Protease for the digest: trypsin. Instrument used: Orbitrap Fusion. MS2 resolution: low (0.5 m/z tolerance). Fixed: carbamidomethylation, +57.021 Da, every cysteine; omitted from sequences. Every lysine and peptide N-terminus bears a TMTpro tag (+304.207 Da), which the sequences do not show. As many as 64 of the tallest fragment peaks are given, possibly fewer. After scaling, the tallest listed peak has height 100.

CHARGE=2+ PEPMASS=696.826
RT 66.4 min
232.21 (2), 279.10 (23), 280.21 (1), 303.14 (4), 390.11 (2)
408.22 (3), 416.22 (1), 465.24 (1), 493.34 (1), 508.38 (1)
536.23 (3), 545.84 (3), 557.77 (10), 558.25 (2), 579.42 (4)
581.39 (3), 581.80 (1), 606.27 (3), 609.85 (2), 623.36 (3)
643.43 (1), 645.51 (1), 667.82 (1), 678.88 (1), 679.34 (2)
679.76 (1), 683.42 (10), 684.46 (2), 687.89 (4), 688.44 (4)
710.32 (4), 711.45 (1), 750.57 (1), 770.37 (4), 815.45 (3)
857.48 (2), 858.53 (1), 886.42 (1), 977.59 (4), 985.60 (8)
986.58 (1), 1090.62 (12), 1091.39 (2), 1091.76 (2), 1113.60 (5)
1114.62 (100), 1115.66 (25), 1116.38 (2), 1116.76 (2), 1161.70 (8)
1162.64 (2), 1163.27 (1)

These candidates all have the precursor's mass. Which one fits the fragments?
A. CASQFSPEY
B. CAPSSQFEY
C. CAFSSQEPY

Answer: C
The b and y ion matches total 7 for A, 3 for B and 11 for C.

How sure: very high, 99%
What each peak is: {"279.10": "y2", "408.22": "y3", "623.36": "y5", "710.32": "y6", "683.42": "b3", "770.37": "b4", "985.60": "b6", "1114.62": "b7", "606.27": "y5-NH3", "687.89": "parent-H2O++", "684.46": "b3 iso1", "711.45": "y6 iso1", "986.58": "b6 iso1", "1115.66": "b7 iso1"}